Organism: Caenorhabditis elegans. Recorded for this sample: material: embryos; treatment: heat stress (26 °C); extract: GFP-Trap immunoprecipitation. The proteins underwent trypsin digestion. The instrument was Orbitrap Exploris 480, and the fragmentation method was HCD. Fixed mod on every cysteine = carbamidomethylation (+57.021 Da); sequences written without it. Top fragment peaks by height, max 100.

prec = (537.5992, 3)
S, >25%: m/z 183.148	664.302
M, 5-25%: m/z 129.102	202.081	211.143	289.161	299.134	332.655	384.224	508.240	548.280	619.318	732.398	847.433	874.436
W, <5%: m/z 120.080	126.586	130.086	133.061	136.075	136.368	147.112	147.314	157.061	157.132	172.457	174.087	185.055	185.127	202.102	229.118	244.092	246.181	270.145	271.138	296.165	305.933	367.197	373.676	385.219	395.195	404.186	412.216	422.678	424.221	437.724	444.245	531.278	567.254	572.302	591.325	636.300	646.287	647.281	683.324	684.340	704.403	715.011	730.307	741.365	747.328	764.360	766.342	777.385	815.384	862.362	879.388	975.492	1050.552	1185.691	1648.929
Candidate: LRDYALDQQDM[+15.9949]VK (0.99)
Mods: oxidation on M11 | Error: -0.8 ppm | Intensity explained: 23% | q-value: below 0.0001 | Protein match: Uncharacterized protein (CELE_K04G2.10, Q21229) | Location: 135-147 | Species: Caenorhabditis elegans | Order not shown by the fragments: L1-D3, D10-M11
Identified fragments:
y1+: 147.112
y2+: 246.181
y4+: 508.240
y5+: 636.300
y6+: 764.360
y7+: 879.388
b3+: 385.219
b4+: 548.280
b5+: 619.318
b6+: 732.398
b7+: 847.433
b7++: 424.221
b8+: 975.492
y1-H2O+: 129.102
y1-NH3+: 130.086
y4-CH4SO+: 444.245
y5-CH4SO+: 572.302
y6-NH3+: 747.328
y6-H2O++: 373.676
y7-CH4SO+: 815.384
y7-NH3+: 862.362
a5+: 591.325
imm(Y): 136.075